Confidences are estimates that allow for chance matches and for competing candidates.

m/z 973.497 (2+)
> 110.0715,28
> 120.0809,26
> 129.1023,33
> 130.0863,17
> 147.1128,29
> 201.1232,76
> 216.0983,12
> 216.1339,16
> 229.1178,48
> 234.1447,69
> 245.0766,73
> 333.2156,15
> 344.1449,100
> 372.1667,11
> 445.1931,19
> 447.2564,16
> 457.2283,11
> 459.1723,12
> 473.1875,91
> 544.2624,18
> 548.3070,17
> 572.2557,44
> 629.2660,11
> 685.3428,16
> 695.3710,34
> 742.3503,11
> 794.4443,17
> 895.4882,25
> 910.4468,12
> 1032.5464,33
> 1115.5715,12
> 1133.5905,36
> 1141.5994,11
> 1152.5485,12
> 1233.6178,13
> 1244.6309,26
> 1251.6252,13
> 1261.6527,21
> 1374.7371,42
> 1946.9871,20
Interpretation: DIDEVLQTHTVFTNVSK, near certain
PTMs: none
Chemical formula: C85H136N22O30
Theoretical neutral mass: 1944.9793 Da
Bond coverage: 15 of 16
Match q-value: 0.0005
Stretches of unproven order: D1-I2
Peak identities:
147.1128 y1
234.1447 y2
333.2156 y3
447.2564 y4
548.3070 y5
695.3710 y6
794.4443 y7
895.4882 y8
1032.5464 y9
1133.5905 y10
1261.6527 y11
1374.7371 y12
229.1178 b2
344.1449 b3
473.1875 b4
572.2557 b5
685.3428 b6
1152.5485 b10
1251.6252 b11
129.1023 y1-H2O
130.0863 y1-NH3
216.1339 y2-H2O
1244.6309 y11-NH3
1233.6178 b11-H2O
201.1232 a2
445.1931 a4
544.2624 a5
216.0983 int TN
245.0766 int DE
457.2283 int IDEV
110.0715 imm H
120.0809 imm F

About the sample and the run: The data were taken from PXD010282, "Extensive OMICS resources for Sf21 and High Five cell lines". The study's record names Spodoptera frugiperda and Trichoplusia ni. Experimental condition: strain: Sf21; material: cells; extract: tryptic peptides, high pH reversed-phase prefractionated; method: MaxQuant Andromeda peak list, HCD FTMS. The digesting enzyme was trypsin. These are deconvoluted peaks, so an ion of higher charge, the precursor included, can appear at its 1+ m/z.